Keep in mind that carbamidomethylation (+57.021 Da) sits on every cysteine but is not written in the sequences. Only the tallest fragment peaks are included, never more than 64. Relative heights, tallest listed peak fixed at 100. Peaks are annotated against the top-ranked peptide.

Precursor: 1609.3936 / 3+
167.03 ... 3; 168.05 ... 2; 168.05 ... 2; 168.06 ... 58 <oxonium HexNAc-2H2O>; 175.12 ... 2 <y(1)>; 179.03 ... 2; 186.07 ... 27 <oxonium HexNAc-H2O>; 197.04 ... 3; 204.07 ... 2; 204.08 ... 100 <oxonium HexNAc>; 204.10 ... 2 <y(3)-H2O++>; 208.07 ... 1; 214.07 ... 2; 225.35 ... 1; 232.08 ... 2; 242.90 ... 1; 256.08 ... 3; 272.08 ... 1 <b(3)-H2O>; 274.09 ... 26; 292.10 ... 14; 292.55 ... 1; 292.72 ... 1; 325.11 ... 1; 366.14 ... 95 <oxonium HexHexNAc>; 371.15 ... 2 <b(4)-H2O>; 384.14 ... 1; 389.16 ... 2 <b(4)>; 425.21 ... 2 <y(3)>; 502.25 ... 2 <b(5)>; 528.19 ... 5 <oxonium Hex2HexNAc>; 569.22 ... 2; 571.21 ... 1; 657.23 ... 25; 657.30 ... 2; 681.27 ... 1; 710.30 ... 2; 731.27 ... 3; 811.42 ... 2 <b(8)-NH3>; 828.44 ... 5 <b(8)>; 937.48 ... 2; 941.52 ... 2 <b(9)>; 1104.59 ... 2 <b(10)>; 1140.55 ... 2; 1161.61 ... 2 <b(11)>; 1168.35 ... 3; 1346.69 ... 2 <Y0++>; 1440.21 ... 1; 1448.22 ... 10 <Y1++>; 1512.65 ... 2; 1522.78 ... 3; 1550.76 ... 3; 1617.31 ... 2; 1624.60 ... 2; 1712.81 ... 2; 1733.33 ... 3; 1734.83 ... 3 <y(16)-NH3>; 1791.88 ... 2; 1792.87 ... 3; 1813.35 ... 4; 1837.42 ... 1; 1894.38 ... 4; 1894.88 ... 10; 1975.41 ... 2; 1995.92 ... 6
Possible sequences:
#1 SDSVILNVLYGPDAPTISPLNTSYR carrying about 2134 Da of N-glycan of unsettled composition: probable, 90%
Precursor neutral mass: 4825.159 Da

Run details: Proteolysis was carried out with trypsin. Fragmentation = HCD.